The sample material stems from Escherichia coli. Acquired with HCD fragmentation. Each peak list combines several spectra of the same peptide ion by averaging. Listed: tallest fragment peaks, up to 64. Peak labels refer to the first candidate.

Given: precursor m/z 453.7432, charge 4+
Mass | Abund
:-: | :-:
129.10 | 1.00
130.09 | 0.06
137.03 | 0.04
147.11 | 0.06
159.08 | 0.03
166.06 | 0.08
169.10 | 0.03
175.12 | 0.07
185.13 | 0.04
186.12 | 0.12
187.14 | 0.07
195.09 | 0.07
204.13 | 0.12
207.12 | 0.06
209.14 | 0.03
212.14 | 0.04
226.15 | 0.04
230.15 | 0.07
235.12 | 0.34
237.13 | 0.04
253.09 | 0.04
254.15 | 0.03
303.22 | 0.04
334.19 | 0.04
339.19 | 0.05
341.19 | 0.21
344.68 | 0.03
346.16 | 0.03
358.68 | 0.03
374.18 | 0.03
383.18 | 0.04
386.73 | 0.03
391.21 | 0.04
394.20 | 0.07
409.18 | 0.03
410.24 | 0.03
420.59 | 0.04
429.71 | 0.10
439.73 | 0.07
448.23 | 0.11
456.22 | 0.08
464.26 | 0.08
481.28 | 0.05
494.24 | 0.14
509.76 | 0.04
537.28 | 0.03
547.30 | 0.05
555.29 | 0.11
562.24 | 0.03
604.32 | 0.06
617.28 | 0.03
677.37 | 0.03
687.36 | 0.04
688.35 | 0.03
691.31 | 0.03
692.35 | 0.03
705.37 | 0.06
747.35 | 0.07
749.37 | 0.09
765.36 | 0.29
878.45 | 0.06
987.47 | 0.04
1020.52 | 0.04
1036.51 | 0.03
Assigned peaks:
| m/z | ion |
|---|---|
| 147.11 | y1 +K |
| 204.13 | y2 +G |
| 341.19 | y3 +H |
| 456.22 | y4 +D |
| 555.29 | y5 +V |
| 692.35 | y6 +H |
| 765.36 | y7 +G[Oxidation] |
| 383.18 | y7++ |
| 878.45 | y8 +I |
| 439.73 | y8++ |
| 1036.51 | y10 +GT |
| 230.15 | b2 +TK |
| 464.26 | b4 +PH |
| 677.37 | b6 +VN |
| 339.19 | b6++ |
| 129.10 | y1-H2O |
| 130.09 | y1-NH3 |
| 186.12 | y2-H2O |
| 537.28 | y5-H2O |
| 747.35 | y7-H2O |
| 374.18 | y7-H2O++ |
| 509.76 | y10-H2O++ |
| 212.14 | b2-H2O |
| 334.19 | PHV internal |
| 409.18 | VDHG internal |
| 448.23 | PHVN internal |
| 547.30 | PHVNV internal |
| 604.32 | PHVNVG internal |
Likeliest peptide: TKPHVNVGTIG[Oxidation]HVDHGK (secure)
PTMs: oxidation on G11 | Chemical formula: C78H126N26O24 | Calculated mass: 1810.9438 Da